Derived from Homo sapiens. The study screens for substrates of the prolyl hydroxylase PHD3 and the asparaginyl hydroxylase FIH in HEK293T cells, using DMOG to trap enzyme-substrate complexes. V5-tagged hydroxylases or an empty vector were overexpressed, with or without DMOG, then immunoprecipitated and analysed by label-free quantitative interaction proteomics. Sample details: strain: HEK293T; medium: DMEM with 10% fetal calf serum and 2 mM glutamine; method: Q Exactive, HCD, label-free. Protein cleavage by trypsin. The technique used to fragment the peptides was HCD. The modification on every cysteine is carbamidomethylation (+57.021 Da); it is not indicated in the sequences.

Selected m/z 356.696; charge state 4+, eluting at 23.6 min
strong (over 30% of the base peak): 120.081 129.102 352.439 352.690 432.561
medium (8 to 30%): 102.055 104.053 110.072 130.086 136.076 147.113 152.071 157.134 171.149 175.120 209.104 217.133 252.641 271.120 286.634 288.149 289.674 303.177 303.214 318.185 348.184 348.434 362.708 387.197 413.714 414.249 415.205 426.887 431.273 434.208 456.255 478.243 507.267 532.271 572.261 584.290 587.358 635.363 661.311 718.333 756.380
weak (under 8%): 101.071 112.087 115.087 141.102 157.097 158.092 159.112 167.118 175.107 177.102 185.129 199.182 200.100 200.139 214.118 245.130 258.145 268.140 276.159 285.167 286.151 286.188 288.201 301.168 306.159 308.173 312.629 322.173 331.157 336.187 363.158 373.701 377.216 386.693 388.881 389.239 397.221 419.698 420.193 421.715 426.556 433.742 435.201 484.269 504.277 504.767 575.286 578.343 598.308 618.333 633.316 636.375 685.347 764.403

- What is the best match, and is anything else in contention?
  1. KMRPFEGFQRK, probability 99%

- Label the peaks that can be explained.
  147.113 y1, 303.214 y2, 431.273 y3, 578.343 y4, 289.674 y4²⁺, 635.363 y5, 318.185 y5²⁺, 764.403 y6, 504.767 y8²⁺, 388.881 y9³⁺, 432.561 y10³⁺, 426.556 b10³⁺, 129.102 y1-H2O, 130.086 y1-NH3, 286.188 y2-NH3, 414.249 y3-NH3, 618.333 y5-NH3, 373.701 y6-H2O²⁺, 322.173 b5-NH3²⁺, 386.693 b6-NH3²⁺, 415.205 b7-NH3²⁺, 352.439 p-NH3⁴⁺, 532.271 int MRPF, 101.071 imm. Q, 102.055 imm. E, 104.053 imm. M, 112.087 imm. R-NH3, 120.081 imm. F, 352.690 p-NH3⁴⁺ M+1

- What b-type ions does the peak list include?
  b10.

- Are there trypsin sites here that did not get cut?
  2, namely after K1 and R10.

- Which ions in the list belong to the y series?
  y1, y2, y3, y4, y5, y6, y8, y9 and y10.